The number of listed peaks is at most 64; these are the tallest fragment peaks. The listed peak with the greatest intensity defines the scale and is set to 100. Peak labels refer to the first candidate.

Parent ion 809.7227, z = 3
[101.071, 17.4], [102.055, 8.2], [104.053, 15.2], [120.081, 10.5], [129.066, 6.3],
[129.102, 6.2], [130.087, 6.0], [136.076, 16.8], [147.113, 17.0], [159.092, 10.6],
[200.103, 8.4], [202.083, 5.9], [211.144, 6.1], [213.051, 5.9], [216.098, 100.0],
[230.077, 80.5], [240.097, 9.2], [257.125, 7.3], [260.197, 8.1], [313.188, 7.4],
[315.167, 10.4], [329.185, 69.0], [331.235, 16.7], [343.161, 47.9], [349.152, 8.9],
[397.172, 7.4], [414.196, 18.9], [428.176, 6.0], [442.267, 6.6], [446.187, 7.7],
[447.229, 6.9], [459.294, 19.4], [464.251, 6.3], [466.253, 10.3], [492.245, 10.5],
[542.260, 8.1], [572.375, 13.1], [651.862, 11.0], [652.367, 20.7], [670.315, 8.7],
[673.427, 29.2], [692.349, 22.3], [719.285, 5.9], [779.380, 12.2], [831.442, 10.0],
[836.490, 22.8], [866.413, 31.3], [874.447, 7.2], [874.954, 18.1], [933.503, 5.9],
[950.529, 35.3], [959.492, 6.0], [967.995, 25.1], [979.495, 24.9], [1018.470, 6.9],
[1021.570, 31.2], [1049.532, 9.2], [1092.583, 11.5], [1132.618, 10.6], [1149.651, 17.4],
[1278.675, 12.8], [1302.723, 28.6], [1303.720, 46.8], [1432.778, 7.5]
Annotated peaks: {"147.113": "y(1) +K", "260.197": "y(2) +L", "331.235": "y(3) +A", "459.294": "y(4) +Q", "572.375": "y(5) +I", "673.427": "y(6) +T", "836.490": "y(7) +Y", "950.529": "y(8) +N", "1021.570": "y(9) +A", "1278.675": "y(11) +EQ", "230.077": "b(2) +DN", "343.161": "b(3) +L", "414.196": "b(4) +A", "542.260": "b(5) +Q", "670.315": "b(6) +Q", "1018.470": "b(9) +SFN", "129.102": "y(1)-H2O", "130.087": "y(1)-NH3", "442.267": "y(4)-NH3", "933.503": "y(8)-NH3", "213.051": "b(2)-NH3", "397.172": "b(4)-NH3", "202.083": "a(2)", "315.167": "a(3)", "200.103": "internal AQ", "257.125": "internal QQ", "313.188": "internal LAQ", "349.152": "internal SFN", "101.071": "imm. Q", "102.055": "imm. E", "104.053": "imm. M", "120.081": "imm. F", "136.076": "imm. Y"}
Best match: DNLAQQSFNMEQANYTIQALK (99%)
Modifications: none; Monoisotopic mass: 2426.1536 Da; Error: -3.0 ppm; Matched intensity: 48%; Bond coverage: 16 of 20; Source protein: Charged multivesicular body protein 5 (CHMP5, E1BSI4); Residues: 80-100; Species: Gallus gallus; Precursor neutral mass: 2426.146 Da; Order taken from the database: D1-N2, S7-N9, E11-Q12
Likely also present: TNLYWSGTAEPLLLSSPEHPGR (3+), giving b(2) 216.098, b(3) 329.185, y(4) 466.253, b(4) 492.245, y(6) 692.349, y(7) 779.380, y(8) 866.413, y(9) 979.495, y(10) 1092.583, y(12) 1302.723

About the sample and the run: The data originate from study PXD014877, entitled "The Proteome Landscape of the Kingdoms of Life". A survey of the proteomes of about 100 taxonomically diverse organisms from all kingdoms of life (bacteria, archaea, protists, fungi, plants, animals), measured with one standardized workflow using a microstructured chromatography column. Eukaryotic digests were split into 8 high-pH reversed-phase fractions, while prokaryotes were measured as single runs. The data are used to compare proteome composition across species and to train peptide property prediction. The sample: organism: Gallus gallus; fraction: high-pH fraction 7. The peptides come from proteins digested with trypsin. The spectra come from Q Exactive, and fragmentation was by HCD.